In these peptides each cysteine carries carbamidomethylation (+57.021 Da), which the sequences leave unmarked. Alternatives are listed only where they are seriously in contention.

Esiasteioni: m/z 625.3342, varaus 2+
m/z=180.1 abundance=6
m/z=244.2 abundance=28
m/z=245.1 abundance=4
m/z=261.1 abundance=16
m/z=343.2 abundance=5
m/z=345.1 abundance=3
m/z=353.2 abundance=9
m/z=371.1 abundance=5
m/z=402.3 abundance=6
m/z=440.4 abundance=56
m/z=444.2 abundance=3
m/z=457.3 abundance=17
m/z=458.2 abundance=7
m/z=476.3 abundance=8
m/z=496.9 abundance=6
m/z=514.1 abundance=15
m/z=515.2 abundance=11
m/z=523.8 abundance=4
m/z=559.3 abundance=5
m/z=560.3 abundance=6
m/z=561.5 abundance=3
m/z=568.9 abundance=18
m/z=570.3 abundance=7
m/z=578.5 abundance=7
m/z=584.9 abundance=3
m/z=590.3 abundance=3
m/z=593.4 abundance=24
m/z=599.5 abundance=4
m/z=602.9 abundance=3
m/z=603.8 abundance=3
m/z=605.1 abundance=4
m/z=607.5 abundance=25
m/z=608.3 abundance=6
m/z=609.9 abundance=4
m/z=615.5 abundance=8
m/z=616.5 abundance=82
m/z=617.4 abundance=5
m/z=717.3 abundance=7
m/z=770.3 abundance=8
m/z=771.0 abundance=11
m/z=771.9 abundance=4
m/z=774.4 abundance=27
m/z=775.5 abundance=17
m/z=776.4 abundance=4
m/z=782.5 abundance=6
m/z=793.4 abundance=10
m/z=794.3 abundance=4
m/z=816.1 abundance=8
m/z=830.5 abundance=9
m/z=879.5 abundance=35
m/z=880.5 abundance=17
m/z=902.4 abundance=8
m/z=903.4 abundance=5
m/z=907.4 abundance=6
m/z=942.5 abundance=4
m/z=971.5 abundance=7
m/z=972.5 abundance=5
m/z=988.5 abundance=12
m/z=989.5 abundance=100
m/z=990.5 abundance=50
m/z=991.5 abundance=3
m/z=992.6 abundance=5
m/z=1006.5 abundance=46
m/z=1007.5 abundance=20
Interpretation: LM(+15.99)SQFGINVPK
Confidence: 99%
PTMs: oxidation on M2
Molecular formula: C56H92N14O16S
Calculated monoisotopic mass: 1248.6536 Da
Error: +0.2 ppm
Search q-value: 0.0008
Protein: Succinate--CoA ligase [ADP-forming] subunit beta, mitochondrial (KP509_13G077600, A0A8T2TJ41)
Position in protein: 39-49
Taxon: Ceratopteris richardii
Observed mass: 1248.654 Da
Order taken from the database: F5-G6, P10-K11
Marked peaks: 244.2 y2 | 343.2 y3 | 457.3 y4 | 570.3 y5 | 774.4 y7 | 902.4 y8 | 989.5 y9 | 568.9 y10 2+ | 261.1 b2 | 476.3 b4 | 793.4 b7 | 907.4 b8 | 1006.5 b9 | 971.5 y9-H2O | 988.5 b9-H2O | 616.5 precursor-H2O 2+ | 775.5 y7 M+1 | 794.3 b7 M+1 | 903.4 y8 M+1 | 990.5 y9 M+1 | 1007.5 b9 M+1

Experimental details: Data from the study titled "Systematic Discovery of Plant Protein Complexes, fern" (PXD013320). The material is from Ceratopteris richardii. The sample: run type: fraction series; material: frond extract; extract: native extract, size exclusion chromatography. Enzyme: trypsin. The peptides were measured on Orbitrap Fusion. Fragment tolerance: 0.5 m/z.